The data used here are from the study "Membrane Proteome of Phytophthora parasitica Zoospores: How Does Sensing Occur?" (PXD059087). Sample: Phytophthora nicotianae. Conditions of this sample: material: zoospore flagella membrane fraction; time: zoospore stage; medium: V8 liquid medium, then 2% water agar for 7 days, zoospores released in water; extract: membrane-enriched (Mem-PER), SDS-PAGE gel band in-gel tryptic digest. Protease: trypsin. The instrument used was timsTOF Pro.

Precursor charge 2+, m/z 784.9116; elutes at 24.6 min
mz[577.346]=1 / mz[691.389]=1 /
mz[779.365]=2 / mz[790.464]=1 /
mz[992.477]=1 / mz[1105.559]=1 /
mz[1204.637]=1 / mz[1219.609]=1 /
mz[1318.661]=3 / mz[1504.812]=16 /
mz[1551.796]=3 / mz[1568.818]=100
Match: HIVNLNVGDELAM[Oxidation]K 90%
Elemental formula: C67H113N19O22S
Calculated mass: 1567.8028 Da
Bond coverage: 7 of 13
Stretches of unproven order: H1-I2, G8-L11, A12-K14
Ion assignments: 577.346: b5, 691.389: b6, 779.365: y7, 790.464: b7, 992.477: y9, 1105.559: y10, 1204.637: b11, 1219.609: y11, 1318.661: y12, 1568.818: parent